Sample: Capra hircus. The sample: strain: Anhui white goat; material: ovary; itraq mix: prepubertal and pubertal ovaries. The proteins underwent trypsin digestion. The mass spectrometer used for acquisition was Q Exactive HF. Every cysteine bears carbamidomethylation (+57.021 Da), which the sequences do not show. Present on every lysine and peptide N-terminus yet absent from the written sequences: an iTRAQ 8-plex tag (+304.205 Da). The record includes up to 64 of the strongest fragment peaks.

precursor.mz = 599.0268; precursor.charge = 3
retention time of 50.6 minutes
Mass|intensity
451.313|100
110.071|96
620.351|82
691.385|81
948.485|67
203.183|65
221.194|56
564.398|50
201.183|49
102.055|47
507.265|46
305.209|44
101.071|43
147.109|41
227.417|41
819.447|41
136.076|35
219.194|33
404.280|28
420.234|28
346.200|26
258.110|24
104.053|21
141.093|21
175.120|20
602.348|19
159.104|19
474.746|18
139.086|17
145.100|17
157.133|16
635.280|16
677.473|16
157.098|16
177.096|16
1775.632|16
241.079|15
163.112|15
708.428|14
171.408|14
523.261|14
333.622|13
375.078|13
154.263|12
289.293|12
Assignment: DSLAQEVALLK [near certain]
Precursor error: -7.0 ppm
Intensity explained: 37%
Bond coverage: 9 of 10
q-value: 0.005
Ion assignments: 451.313 -> y(1), 620.351 -> b(3), 691.385 -> b(4), 948.485 -> b(6), 564.398 -> y(2), 507.265 -> b(2), 305.209 -> tag ion, 819.447 -> b(5), 420.234 -> b(1), 677.473 -> y(3)